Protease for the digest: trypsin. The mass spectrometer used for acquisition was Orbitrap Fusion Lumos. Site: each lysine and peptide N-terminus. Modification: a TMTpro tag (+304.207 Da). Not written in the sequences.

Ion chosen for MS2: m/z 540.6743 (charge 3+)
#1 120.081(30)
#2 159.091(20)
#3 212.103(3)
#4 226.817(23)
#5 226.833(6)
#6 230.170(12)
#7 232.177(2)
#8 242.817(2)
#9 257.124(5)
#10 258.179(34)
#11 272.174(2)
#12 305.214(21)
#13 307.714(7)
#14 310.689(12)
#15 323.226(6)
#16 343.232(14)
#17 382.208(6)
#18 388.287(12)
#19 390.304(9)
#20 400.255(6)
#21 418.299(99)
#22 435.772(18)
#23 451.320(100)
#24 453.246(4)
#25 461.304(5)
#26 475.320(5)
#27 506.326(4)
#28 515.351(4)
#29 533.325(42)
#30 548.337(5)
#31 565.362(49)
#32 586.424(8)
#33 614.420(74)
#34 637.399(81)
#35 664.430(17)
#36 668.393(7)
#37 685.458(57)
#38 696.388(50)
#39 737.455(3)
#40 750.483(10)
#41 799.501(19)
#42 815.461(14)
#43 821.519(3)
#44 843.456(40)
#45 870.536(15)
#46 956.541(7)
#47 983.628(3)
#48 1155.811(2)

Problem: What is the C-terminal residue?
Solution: K = lysine.

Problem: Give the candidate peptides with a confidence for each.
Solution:
1. LPVANALWK [99%]

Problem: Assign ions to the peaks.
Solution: 451.320 y1, 637.399 y2, 750.483 y3, 821.519 y4, 418.299 b1, 515.351 b2, 614.420 b3, 685.458 b4, 799.501 b5, 870.536 b6, 983.628 b7, 310.689 y2-NH3^2+, 390.304 a1, 586.424 a3, 257.124 int ANA, 382.208 int PVAN, 453.246 int PVANA, 159.091 imm(W), 305.214 cleaved tag

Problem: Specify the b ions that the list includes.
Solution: b1, b2, b3, b4, b5, b6 and b7.